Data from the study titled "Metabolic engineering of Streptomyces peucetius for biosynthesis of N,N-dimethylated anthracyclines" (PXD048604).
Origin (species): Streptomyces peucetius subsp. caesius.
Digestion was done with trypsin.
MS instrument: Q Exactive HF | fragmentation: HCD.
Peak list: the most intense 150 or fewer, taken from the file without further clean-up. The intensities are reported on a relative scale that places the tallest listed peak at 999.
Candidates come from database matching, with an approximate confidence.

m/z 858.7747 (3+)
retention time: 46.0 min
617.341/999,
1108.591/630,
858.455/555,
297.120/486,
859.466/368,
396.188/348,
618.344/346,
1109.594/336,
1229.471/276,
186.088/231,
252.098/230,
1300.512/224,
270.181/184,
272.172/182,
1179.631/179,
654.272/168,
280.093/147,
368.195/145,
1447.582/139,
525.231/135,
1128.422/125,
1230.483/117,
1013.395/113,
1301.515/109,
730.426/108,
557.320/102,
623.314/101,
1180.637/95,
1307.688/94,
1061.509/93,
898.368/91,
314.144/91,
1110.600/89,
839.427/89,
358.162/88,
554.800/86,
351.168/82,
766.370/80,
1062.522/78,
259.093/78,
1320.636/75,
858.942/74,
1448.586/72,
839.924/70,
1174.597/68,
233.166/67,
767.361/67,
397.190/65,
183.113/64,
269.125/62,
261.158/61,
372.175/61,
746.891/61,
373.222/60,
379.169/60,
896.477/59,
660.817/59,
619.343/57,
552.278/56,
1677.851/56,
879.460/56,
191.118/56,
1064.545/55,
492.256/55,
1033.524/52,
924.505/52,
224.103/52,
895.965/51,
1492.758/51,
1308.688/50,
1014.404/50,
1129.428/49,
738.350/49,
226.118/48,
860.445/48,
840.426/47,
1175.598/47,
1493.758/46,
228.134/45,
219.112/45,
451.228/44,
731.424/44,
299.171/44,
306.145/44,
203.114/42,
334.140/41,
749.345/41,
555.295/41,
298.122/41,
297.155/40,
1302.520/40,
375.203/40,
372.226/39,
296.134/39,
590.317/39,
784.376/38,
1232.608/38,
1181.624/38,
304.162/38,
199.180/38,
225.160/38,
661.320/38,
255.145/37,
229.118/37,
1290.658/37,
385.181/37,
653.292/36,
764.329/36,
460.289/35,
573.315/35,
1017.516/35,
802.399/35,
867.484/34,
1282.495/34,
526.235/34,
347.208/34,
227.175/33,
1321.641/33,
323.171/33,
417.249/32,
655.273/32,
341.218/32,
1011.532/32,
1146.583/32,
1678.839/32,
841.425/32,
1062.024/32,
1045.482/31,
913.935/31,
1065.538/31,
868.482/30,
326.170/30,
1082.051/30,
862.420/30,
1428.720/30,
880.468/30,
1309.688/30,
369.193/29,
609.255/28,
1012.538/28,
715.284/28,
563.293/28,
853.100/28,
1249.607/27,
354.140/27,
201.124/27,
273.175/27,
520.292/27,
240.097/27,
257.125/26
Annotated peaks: 272.172 y2 +PR, 373.222 y3 +T, 520.292 y4 +F, 617.341 y5 +P, 730.426 y6 +I, 867.484 y7 +H, 924.505 y8 +G, 1011.532 y9 +S, 1108.591 y10 +P, 554.800 y10(2+), 1179.631 y11 +A, 590.317 y11(2+), 1307.688 y12 +Q, 1492.758 y14 +GQ, 746.891 y14(2+), 1677.851 y16 +GQ, 839.427 y16(2+), 895.965 y17(2+) +I, 186.088 b1 +[Carbamidomethyl]-Q, 314.144 b2 +Q, 784.376 b6, 255.145 y2-17, 1290.658 y12-17, 802.399 y15-17(2+), 296.134 b2-18, 297.120 b2-17, 396.188 b3-17, 525.231 b4-17, 653.292 b5-18, 654.272 b5-17, 766.370 b6-18, 767.361 b6-17, 879.460 b7-18, 1064.545 b9-18, 1249.607 b11-18, 913.935 b17-18(2+), 853.100 precursor-17(3+), 199.180 int II-28, 201.124 int VE-28, 227.175 int II, 228.134 int QV, 229.118 int VE, 257.125 int QQ, 259.093 int EE, 297.155 int QAP, 299.171 int IGQ, 358.162 int VEE, 372.175 int EEI, 385.181 int GQQA, 492.256 int PSGHI, 273.175 y2 isotope, 298.122 b2-17 isotope, 397.190 b3-17 isotope, 526.235 b4-17 isotope, 618.344 y5 isotope, 619.343 y5 2nd isotope, 655.273 b5-17 isotope, 731.424 y6 isotope, 839.924 y16(2+) isotope, 840.426 y16(2+) 2nd isotope, 868.482 y7 isotope, 880.468 b7-18 isotope, 1012.538 y9 isotope, 1109.594 y10 isotope, 1110.600 y10 2nd isotope, 1180.637 y11 isotope, 1308.688 y12 isotope, 1309.688 y12 2nd isotope, 1493.758 y14 isotope
Possible sequences:
* [Carbamidomethyl]-QQVEEIIGQGQQAPSGHIPFTPR: toss-up, 50%
Observed mass: 2573.302 Da